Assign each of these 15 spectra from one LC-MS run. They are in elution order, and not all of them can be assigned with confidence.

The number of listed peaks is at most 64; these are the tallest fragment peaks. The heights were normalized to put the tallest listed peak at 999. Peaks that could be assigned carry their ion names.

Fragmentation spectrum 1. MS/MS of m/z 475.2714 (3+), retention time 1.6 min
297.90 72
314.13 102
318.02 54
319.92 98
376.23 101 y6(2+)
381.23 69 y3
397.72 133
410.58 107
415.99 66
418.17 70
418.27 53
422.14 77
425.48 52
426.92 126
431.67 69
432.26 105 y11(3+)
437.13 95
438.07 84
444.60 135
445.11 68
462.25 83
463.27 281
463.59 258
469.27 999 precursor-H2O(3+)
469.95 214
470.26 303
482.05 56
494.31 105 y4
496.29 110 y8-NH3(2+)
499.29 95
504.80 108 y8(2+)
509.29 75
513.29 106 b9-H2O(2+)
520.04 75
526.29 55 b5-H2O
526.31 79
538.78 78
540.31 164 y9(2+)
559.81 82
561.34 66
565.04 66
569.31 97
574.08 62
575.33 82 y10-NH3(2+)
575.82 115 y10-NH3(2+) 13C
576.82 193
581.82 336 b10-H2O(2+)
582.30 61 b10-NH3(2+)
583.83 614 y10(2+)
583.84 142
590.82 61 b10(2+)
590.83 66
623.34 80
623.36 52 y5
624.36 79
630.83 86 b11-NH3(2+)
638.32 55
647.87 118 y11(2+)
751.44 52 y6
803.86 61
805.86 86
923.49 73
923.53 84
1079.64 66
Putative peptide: EKSAKEKELHPK
ID confidence: very high

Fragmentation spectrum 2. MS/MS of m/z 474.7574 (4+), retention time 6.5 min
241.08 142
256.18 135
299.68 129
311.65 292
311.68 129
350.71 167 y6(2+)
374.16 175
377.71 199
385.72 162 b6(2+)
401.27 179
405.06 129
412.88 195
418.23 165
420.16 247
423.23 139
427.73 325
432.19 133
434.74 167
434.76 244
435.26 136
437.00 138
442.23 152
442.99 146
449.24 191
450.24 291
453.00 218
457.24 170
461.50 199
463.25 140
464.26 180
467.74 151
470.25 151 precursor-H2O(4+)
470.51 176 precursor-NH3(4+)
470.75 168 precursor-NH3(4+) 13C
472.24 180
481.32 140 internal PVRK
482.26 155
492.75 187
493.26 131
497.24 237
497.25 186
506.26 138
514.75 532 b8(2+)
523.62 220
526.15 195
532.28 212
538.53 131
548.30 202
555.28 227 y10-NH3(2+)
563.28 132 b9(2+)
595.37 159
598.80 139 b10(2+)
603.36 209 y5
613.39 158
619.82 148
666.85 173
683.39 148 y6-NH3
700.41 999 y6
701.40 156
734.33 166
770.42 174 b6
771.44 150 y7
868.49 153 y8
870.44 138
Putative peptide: EKRDLQEEPAPVRKNS
ID confidence: high

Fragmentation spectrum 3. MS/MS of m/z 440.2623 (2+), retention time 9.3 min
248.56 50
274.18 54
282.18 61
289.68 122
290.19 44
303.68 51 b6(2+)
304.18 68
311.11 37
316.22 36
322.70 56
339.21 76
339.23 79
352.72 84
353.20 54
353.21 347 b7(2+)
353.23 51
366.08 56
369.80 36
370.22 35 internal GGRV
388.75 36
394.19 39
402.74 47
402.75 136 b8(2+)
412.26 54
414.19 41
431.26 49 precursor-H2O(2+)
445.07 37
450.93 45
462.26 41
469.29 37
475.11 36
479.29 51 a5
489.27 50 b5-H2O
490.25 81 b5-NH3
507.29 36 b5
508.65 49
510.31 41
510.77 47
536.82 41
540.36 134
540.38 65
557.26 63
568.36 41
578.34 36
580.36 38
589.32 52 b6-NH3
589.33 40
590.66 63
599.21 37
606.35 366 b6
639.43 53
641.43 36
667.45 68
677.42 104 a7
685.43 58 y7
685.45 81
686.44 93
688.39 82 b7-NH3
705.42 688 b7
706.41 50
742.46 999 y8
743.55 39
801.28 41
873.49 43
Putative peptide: HGGRVVVVG
ID confidence: very high

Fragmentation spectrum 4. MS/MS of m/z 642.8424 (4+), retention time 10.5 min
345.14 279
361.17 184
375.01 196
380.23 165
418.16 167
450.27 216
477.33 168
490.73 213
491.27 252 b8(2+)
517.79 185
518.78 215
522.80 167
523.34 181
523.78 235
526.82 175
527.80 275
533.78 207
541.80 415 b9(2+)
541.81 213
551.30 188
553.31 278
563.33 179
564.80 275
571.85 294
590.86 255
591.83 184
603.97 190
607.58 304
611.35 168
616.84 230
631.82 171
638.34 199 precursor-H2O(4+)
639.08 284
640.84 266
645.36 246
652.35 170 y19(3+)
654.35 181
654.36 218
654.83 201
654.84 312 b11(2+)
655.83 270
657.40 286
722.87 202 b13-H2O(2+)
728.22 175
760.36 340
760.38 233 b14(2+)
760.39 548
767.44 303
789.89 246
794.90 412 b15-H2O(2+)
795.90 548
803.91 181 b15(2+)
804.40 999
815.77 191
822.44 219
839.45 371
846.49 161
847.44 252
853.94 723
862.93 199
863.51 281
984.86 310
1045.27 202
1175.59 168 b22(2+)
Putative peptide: LSRQEPNRTPEPGGSVTGTEKKLS
ID confidence: high

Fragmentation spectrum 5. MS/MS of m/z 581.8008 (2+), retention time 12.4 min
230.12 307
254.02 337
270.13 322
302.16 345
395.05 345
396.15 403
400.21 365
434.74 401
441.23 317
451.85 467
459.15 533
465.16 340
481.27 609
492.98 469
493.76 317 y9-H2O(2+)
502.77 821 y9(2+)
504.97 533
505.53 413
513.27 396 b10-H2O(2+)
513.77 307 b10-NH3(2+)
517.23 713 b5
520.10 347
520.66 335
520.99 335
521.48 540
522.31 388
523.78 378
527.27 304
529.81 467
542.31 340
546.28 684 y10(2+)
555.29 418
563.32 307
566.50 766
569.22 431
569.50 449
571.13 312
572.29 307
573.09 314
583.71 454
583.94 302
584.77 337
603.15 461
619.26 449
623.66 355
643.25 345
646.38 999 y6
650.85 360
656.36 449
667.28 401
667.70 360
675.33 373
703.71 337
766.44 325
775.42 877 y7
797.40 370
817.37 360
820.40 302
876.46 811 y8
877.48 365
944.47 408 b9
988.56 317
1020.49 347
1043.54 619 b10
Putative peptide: ASQTEGELKVT
ID confidence: very high

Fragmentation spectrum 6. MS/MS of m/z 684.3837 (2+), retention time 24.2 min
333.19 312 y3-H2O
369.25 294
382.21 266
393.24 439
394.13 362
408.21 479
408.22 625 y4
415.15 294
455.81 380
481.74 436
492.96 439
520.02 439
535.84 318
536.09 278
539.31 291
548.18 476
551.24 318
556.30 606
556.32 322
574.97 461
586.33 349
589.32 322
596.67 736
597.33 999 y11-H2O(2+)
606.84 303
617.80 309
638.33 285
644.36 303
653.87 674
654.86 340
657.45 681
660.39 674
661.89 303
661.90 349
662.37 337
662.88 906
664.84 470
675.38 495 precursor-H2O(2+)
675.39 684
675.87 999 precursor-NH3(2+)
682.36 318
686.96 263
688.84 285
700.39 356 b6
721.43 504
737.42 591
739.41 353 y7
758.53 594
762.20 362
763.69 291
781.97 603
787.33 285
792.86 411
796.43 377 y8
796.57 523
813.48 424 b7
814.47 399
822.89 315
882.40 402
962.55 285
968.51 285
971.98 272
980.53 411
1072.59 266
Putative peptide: RTWKGAIFGGFK
ID confidence: high

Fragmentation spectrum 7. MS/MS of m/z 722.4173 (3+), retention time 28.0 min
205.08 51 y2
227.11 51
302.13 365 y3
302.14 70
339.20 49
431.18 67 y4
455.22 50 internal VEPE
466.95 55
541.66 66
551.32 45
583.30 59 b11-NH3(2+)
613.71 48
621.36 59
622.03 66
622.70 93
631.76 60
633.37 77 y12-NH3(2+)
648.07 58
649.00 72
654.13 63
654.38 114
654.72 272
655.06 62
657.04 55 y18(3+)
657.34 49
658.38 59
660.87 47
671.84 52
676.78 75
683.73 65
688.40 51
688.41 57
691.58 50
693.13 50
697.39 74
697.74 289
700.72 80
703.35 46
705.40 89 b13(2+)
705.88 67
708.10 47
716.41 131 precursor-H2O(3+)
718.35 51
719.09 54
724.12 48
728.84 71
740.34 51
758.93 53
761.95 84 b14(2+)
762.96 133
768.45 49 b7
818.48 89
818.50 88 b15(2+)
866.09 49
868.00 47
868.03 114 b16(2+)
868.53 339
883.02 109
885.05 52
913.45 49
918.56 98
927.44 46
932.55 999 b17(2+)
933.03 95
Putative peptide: VPETGRKDTVVKVLIVEPEG
ID confidence: high

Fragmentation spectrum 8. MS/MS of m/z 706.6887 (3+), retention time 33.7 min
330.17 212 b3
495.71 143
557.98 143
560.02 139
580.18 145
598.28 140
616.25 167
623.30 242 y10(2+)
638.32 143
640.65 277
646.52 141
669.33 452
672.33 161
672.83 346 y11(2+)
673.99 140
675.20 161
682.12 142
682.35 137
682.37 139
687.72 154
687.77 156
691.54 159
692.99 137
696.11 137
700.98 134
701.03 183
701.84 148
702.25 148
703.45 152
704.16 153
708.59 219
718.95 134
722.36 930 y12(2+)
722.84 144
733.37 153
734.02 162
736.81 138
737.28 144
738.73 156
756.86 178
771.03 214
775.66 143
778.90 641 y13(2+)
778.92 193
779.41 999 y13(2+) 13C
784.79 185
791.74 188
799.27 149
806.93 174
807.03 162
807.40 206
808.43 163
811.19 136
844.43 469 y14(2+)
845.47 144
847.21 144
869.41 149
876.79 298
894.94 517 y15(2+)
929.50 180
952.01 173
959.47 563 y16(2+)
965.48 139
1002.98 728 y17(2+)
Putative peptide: LSETMLVVHMPRFRTEDG
ID confidence: high

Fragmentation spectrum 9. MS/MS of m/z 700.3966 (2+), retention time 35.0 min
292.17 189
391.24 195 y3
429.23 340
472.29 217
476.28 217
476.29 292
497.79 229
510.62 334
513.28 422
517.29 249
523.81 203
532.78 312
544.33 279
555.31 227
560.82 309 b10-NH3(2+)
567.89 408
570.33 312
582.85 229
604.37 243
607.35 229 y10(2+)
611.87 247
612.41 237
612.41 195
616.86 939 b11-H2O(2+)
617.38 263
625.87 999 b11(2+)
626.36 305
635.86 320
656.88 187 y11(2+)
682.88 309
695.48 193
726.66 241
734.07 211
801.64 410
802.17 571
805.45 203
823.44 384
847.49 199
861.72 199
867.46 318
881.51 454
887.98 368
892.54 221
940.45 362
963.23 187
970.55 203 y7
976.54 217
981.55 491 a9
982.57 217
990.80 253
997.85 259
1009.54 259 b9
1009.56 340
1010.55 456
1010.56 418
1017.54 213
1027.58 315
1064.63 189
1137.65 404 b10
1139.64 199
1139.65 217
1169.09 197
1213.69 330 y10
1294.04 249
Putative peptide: SVATARIFYKLM
ID confidence: very high

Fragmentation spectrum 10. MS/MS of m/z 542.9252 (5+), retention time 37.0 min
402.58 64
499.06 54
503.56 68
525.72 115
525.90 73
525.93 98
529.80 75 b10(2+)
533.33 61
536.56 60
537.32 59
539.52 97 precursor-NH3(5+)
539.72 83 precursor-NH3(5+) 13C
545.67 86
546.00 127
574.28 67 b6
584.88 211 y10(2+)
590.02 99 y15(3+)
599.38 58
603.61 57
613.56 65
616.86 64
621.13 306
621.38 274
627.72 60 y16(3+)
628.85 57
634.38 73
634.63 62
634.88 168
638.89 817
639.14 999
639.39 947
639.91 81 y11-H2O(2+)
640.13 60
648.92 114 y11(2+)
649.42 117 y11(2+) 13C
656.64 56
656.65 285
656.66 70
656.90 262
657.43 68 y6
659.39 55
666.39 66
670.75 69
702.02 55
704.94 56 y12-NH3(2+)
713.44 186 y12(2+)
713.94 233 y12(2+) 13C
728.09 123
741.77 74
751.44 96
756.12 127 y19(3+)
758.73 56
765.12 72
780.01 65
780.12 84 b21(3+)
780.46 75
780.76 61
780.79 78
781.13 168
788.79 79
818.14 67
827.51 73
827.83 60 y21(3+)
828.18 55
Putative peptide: SAASKEKKLDQVEKELLRVGQLLK
ID confidence: high

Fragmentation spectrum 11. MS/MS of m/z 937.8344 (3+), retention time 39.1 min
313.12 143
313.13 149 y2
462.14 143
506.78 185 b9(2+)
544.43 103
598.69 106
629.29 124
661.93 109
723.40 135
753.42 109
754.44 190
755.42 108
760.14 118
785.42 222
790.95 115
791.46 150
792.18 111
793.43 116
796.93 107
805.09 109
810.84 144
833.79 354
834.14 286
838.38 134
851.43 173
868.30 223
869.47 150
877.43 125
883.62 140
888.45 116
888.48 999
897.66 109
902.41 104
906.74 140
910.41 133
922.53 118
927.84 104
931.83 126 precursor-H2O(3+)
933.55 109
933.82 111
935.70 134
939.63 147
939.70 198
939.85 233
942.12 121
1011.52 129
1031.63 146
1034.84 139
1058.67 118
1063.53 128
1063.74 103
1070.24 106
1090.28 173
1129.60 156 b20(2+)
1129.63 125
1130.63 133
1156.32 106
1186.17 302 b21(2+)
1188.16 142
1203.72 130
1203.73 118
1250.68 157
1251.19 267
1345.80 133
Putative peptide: SQVQLKGRDLLTLKNFTGEEIQYM
ID confidence: low

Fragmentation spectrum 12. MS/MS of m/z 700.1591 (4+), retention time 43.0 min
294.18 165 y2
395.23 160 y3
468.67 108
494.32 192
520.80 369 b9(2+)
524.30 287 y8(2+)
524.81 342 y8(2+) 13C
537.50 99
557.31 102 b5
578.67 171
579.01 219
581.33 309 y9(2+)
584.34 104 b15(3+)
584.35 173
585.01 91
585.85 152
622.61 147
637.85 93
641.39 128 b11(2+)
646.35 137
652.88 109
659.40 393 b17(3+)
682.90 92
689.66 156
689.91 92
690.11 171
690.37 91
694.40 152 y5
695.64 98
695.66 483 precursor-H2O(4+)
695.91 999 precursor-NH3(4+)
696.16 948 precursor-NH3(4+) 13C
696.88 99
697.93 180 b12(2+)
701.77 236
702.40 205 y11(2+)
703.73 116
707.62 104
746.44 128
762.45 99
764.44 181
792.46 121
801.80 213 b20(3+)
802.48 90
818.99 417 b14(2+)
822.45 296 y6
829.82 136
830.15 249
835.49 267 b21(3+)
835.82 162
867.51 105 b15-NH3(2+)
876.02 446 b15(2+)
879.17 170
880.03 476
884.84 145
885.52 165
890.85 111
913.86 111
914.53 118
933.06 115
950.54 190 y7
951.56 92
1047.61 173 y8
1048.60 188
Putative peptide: RGLTERVLDKILIENPKQWLTFK
ID confidence: very high

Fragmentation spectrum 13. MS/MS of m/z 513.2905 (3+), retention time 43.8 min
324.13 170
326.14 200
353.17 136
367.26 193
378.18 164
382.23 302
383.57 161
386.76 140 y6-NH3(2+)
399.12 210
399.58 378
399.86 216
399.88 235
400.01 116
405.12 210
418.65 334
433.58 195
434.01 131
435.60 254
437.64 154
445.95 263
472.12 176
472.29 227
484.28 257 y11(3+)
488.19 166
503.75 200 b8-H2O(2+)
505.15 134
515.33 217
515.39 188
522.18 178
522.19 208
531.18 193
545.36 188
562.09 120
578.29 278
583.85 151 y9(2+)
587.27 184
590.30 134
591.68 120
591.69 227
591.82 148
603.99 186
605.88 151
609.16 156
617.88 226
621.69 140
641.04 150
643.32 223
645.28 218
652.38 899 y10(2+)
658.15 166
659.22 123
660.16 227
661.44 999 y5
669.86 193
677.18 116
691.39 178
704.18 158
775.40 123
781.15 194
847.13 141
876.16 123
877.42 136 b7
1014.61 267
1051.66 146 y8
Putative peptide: SFHDVYKFIRLL
ID confidence: high

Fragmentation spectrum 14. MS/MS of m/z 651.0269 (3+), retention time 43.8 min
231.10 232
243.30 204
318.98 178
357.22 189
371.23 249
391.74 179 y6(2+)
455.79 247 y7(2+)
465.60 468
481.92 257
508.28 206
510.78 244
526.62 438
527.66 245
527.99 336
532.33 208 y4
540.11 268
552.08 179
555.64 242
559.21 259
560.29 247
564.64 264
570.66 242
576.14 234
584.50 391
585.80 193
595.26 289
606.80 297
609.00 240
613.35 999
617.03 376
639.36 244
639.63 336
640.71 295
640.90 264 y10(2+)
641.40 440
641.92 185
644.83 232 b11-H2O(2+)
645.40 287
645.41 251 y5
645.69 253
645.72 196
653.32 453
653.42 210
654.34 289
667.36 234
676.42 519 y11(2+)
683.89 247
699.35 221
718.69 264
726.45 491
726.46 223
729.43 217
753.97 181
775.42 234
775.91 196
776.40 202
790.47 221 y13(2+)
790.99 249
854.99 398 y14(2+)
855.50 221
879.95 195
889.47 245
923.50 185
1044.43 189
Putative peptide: [Acetyl]-AEEEVAKLEKHLMLLR
ID confidence: high

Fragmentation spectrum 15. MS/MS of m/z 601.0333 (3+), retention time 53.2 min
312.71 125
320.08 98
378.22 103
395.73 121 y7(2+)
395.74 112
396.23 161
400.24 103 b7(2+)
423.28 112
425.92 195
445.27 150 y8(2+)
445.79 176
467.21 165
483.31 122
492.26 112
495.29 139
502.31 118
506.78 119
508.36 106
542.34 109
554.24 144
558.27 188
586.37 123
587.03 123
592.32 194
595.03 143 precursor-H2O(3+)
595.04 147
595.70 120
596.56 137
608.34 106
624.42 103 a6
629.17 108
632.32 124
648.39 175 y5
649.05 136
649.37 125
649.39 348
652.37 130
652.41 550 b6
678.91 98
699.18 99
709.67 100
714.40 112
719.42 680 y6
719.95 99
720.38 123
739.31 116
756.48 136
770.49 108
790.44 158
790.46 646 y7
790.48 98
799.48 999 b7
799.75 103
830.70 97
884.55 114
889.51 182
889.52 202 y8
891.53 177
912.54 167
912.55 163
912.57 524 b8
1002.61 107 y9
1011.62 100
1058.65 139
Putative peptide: [Acetyl]-ALLRGVFIVAAKRTPF
ID confidence: high

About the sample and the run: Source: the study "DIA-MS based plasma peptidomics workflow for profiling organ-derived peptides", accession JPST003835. In terms of species, the sample is from Mus musculus. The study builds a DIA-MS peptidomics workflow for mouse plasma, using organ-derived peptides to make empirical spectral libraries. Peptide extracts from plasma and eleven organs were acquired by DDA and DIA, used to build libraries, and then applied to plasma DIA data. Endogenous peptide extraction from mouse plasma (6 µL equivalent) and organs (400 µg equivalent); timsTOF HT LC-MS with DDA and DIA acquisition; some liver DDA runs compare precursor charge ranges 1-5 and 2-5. Peptides analyzed as is, no protease digest. Measurements were performed with timsTOF HT as the instrument.